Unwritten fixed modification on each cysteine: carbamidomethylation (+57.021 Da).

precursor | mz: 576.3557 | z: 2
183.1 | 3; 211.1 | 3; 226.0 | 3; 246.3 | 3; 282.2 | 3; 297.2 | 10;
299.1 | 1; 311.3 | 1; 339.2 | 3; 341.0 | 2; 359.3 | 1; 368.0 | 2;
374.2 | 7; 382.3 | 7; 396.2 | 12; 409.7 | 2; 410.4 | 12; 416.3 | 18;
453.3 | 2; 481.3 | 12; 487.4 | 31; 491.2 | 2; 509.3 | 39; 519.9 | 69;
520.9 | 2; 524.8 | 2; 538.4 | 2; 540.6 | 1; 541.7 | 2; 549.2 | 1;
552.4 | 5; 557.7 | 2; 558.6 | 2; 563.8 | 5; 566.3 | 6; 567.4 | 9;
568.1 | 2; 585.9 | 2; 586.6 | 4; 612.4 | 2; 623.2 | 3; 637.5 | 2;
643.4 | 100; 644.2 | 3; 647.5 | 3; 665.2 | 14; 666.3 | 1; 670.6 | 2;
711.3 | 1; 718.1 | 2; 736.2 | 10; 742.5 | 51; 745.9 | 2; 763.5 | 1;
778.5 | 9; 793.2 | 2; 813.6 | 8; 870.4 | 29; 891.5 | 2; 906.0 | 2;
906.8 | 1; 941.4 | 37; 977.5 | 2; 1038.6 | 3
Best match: LPAGAVGVAGLAR 0.99
PTMs: none | Monoisotopic mass: 1150.6822 Da | Precursor mass error: +12.7 ppm | Bond coverage: 11 of 12 | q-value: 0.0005
Ion assignments: 183.1 = a2, 211.1 = b2, 246.3 = y2, 282.2 = b3, 339.2 = b4, 382.3 = a5, 410.4 = b5, 416.3 = y4, 481.3 = a6, 487.4 = y5, 491.2 = b6-H2O, 509.3 = b6, 519.9 = y12²⁺, 538.4 = a7, 566.3 = b7, 567.4 = prec-H2O²⁺, 586.6 = y6, 637.5 = a8, 643.4 = y7, 647.5 = b8-H2O, 665.2 = b8, 666.3 = b8 M+1, 736.2 = b9, 742.5 = y8, 813.6 = y9, 870.4 = y10, 941.4 = y11, 977.5 = b12, 1038.6 = y12

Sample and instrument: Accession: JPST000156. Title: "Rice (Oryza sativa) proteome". Species of origin: Oryza sativa. Recorded for this sample: material: undifferentiated cultured cells; extract: tryptic digest; fraction: IEF fraction 5. The digesting enzyme was trypsin. Acquisition was done on LTQ Orbitrap. Fragment m/z values are accurate only to about 0.5.